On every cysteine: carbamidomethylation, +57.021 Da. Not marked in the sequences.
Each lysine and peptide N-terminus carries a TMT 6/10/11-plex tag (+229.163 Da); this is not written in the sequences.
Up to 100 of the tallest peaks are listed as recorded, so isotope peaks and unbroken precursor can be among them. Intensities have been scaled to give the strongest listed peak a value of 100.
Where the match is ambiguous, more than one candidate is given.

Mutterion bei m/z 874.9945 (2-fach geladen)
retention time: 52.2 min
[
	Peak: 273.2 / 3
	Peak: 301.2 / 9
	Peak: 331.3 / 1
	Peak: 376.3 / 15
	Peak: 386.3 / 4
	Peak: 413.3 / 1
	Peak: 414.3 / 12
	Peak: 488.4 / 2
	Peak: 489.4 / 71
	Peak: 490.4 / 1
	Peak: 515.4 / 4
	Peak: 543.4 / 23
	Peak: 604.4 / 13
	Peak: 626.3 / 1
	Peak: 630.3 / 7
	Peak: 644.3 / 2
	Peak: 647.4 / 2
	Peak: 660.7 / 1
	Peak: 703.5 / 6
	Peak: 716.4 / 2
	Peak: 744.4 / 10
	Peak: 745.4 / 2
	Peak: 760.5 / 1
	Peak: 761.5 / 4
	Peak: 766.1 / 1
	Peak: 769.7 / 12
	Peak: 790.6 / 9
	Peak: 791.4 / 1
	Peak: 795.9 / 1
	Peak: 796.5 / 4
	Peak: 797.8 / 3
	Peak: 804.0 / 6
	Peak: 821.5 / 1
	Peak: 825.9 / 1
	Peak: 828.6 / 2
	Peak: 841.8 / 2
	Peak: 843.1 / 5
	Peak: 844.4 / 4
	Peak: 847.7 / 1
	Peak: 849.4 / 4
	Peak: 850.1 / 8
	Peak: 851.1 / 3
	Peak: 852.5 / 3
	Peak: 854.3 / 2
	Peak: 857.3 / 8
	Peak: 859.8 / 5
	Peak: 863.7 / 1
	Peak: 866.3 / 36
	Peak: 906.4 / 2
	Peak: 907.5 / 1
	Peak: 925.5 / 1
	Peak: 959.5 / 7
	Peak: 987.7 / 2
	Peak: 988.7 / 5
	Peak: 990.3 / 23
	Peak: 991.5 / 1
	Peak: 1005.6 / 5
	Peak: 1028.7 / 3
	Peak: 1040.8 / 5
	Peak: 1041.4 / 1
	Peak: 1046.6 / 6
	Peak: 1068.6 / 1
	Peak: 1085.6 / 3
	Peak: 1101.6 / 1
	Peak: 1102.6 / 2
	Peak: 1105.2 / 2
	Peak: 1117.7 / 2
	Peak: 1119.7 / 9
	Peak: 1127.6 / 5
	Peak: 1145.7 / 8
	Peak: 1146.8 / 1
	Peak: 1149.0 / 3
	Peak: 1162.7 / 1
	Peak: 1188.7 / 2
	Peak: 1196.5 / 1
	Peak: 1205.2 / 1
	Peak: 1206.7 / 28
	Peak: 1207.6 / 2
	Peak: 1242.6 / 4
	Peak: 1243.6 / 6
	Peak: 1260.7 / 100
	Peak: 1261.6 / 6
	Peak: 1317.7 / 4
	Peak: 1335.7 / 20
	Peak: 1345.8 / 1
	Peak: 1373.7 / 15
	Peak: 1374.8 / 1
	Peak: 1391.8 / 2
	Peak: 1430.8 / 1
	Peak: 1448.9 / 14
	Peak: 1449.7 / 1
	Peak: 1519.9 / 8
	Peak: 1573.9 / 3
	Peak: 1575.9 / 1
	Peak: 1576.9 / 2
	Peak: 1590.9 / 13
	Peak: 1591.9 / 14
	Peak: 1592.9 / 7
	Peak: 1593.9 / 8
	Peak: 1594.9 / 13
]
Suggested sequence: AIESNQSSVDLK
Confidence in the match: 0.99
Competing matches: none close
Modified residues: only the fixed ones
Formula: C69[13C]8H131N17[15N]2O26
Precursor error: +1.3 ppm
Intensity explained: 68%
Bond coverage: 10 of 11
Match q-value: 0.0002
Protein match: Nuclear exosome regulator NRDE2 (NRDE2, Q9H7Z3)
Protein positions: 373-384
Protein's organism: Homo sapiens
Precursor neutral mass: 1747.974 Da
Order not fixed by the main ion series: Q6-S7
Peak labels:
273.2	a1
301.2	b1
376.3	y1
386.3	a2
414.3	b2
489.4	y2
490.4	y2 13C
515.4	a3
543.4	b3
604.4	y3
630.3	b4
703.5	y4
716.4	a5
744.4	b5
745.4	b5 13C
790.6	y5
791.4	y5 13C
866.3	p-H2O++
959.5	b7
988.7	y7-NH3
1005.6	y7
1046.6	b8
1117.7	a9
1119.7	y8
1127.6	b9-H2O
1145.7	b9
1146.8	b9 13C
1188.7	y9-H2O
1206.7	y9
1207.6	y9 13C
1242.6	b10-H2O
1243.6	b10-NH3
1260.7	b10
1261.6	b10 13C
1317.7	y10-H2O
1335.7	y10
1373.7	b11
1374.8	b11 13C
1448.9	y11
1449.7	y11 13C

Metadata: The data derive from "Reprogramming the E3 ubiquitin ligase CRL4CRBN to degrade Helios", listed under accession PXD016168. Sample: Homo sapiens. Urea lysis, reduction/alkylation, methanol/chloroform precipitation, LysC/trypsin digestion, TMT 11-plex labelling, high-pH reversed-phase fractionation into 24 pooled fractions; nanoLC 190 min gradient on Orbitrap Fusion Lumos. Experimental condition: run type: fraction series; strain: Jurkat; material: cells; health: T-cell acute lymphoblastic leukemia cell line; time: 4 hours; tmt channels: vehicle (DMSO) x3, ALV1 1 µM, ALV2 1 µM; fraction: 9. Peptides were generated by digestion with trypsin. Instrument: Orbitrap Fusion Lumos; fragmentation: CID. Fragment m/z values are accurate only to about 0.5.